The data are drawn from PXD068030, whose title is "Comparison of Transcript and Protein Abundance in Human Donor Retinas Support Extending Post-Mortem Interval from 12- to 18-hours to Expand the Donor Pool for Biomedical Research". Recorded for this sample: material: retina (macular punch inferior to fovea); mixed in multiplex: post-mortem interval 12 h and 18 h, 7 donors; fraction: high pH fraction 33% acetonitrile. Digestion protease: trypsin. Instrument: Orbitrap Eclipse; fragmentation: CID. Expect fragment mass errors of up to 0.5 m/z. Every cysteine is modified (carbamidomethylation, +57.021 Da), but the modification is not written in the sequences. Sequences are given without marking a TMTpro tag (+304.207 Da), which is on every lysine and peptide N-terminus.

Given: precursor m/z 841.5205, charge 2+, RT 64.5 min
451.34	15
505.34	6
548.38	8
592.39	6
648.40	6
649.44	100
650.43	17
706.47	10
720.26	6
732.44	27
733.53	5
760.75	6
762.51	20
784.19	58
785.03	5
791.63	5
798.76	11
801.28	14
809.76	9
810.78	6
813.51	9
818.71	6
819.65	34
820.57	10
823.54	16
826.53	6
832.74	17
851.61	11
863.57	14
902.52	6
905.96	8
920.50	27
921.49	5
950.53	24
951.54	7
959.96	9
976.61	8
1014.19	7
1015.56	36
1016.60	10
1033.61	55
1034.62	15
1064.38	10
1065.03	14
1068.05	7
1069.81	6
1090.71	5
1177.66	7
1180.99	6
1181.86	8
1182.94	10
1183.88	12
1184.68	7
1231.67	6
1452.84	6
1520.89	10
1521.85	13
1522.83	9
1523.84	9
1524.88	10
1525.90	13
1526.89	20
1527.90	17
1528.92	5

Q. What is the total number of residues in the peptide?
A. 10 residues.

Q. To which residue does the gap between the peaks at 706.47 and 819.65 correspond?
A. The residue mass of leucine or isoleucine (L/I) is 113.08, which matches the gap of 113.18.

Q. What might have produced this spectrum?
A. SLSNLTLPTK
Conf.: almost certain
Close rivals: n/a

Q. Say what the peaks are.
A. y1 451.34 | b2 505.34 | b3 592.39 | y3 649.44 | y3 13C 650.43 | b4 706.47 | y4 762.51 | b5 819.65 | b5 13C 820.57 | precursor-H2O++ 832.74 | y5 863.57 | b6-H2O 902.52 | b6 920.50 | b6 13C 921.49 | y6 976.61 | b7-H2O 1015.56 | b7 1033.61 | b7 13C 1034.62 | y7 1090.71 | y8 1177.66 | b9 1231.67

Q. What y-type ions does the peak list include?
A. y1, y3, y4, y5, y6, y7 and y8.